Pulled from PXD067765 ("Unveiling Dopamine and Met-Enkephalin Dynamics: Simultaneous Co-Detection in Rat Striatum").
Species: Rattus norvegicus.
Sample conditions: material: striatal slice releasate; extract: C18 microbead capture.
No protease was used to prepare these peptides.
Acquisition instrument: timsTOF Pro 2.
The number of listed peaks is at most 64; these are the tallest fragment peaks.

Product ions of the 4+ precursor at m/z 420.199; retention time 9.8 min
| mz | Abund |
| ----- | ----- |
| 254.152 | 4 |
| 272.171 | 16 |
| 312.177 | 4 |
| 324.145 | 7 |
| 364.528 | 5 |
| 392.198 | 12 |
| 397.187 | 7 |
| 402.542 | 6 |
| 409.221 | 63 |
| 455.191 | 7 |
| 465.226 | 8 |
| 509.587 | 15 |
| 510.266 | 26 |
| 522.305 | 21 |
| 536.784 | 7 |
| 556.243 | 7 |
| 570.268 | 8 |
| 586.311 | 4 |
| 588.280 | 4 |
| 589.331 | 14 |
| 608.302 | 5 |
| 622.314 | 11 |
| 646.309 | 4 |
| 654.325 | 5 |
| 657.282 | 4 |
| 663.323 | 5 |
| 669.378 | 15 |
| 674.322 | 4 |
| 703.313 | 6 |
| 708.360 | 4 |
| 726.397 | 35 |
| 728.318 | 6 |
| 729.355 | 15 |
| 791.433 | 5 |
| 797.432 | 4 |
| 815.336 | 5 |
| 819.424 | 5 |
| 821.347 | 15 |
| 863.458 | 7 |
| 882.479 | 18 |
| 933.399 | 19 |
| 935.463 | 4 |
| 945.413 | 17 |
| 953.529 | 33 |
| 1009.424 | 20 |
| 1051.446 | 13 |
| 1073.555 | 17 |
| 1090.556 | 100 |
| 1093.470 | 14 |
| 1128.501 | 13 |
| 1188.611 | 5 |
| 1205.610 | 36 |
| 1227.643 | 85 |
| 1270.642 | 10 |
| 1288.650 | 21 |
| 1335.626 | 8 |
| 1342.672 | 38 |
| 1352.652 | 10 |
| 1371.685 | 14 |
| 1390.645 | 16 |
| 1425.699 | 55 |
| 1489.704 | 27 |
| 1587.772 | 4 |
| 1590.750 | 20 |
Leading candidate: STM(+15.99)DHARHGFLPRH - 99%
Modifications: oxidation on M3
Chemical formula: C71H108N26O20S
Monoisotopic mass: 1676.7954 Da
Matched intensity: 56%
Cleavages seen: 12 of 13
Protein: Myelin basic protein (Mbp, P02688)
Position in protein: 20-33
Taxon: Rattus norvegicus
Residues whose order the peaks leave open: R13-H14
Fragment assignments:
y_9+ 1090.556
y_10+ 1227.643
y_3+ 409.221
y_12-CH4SO+ 1425.699
y_11+ 1342.672
y_6+ 726.397
y_12+ 1489.704
y_8++ 510.266
y_4+ 522.305
y_13+ 1590.750
b_9+ 1009.424
y_9-NH3+ 1073.555
b_9-CH4SO+ 945.413
y_5+ 669.378
y_3-NH3+ 392.198
y_7+ 863.458
b_7+ 815.336
y_11-NH3++ 663.323
y_2+ 312.177